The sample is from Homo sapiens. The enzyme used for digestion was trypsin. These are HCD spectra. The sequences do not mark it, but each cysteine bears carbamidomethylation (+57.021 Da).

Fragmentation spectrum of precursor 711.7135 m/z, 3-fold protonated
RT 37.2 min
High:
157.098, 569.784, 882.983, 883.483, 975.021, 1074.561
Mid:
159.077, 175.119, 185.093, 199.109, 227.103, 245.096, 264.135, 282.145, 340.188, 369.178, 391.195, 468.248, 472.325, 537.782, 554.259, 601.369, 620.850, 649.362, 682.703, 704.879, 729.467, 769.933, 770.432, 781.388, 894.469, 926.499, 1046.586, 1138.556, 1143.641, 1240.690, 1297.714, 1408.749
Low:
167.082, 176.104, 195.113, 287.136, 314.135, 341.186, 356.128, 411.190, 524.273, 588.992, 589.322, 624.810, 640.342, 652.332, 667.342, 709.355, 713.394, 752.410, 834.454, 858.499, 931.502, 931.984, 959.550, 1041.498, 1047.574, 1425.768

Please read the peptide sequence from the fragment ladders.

The precursor at m/z 711.7135 with charge 3+ has a neutral mass of 2132.119 Da.

y ions in order from the C-terminus, measured from water plus a proton (19.018):
y1 175.119: +156.101 = R
y(n) 472.325: +297.206 = a gap that this step does not resolve
y(n) 601.369: +129.044 = E
y(n) 729.467: +128.098 = K
y(n) 858.499: +129.032 = E
y(n) 959.550: +101.051 = T
y(n) 1046.586: +87.036 = S
y(n) 1143.641: +97.055 = P
y(n) 1240.690: +97.049 = P
y(n) 1297.714: +57.024 = G
y(n) 1425.768: +128.054 = Q
Taking the last y ion from MH+ leaves 707.36 = a gap that this step does not resolve

Beginning at a proton (1.007), read the b ions from the N-terminus:
b2 185.093: +184.086 = a mass that would fit P + S
b3 282.145: +97.052 = P
b4 369.178: +87.033 = S

Between the cleavages of b 369.178 and y 1425.768, by the precursor mass: 339.19 = a gap that this step does not resolve

What the steps support is [184.086 Da]PS[339.19 Da]QGPPSTEKE[297.206 Da]R; they leave the rest open.

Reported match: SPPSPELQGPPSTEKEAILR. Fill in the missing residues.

184.086 Da is SP, whose residues add up to 184.085.
339.19 Da is PEL, whose residues add up to 339.179.
297.206 Da is AIL, whose residues add up to 297.205.
Its calculated mass is 2132.111 Da, and the precursor gives 2132.119.

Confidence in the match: near certain
Marked peaks: {"175.119": "y1", "472.325": "y4", "601.369": "y5", "729.467": "y6", "858.499": "y7", "959.550": "y8", "1046.586": "y9", "1143.641": "y10", "1240.690": "y11", "620.850": "y11++", "1297.714": "y12", "649.362": "y12++", "1425.768": "y13", "713.394": "y13++", "769.933": "y14++", "834.454": "y15++", "882.983": "y16++", "926.499": "y17++", "975.021": "y18++", "682.703": "y19+++", "185.093": "b2", "282.145": "b3", "369.178": "b4", "1408.749": "y13-NH3", "704.879": "y13-NH3++", "167.082": "b2-H2O", "264.135": "b3-H2O", "157.098": "a2", "195.113": "internal-PP", "199.109": "internal-PE-CO", "227.103": "internal-PE", "314.135": "internal-SPE", "340.188": "internal-PEL", "411.190": "internal-PSPE", "468.248": "internal-PELQ", "524.273": "internal-PSPEL", "652.332": "internal-PSPELQ", "770.432": "y14++ M+1", "883.483": "y16++ M+1"}